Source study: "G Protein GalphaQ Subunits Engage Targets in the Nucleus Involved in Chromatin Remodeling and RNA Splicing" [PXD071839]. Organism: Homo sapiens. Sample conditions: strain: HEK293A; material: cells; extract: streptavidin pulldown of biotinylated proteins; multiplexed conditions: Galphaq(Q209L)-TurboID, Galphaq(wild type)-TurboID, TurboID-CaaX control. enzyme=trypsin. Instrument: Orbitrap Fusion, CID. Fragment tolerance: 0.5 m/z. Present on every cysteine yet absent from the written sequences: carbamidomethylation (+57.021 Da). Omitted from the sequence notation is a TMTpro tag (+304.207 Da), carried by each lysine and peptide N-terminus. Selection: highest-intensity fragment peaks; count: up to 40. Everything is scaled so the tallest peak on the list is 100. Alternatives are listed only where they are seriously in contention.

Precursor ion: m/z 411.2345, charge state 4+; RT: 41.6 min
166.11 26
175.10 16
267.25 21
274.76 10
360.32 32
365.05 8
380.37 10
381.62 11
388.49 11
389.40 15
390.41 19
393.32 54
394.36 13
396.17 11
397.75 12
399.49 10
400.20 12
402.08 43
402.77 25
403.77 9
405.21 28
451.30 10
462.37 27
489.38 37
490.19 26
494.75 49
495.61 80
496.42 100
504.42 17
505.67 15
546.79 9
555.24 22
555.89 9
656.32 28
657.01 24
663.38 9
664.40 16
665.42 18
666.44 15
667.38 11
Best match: LLTSFTSQAVDR (75%)
Neutral mass: 1640.909 Da
Fragment ions:
y1: 175.10
y8++: 462.37
y9++: 505.67
b4++: 360.32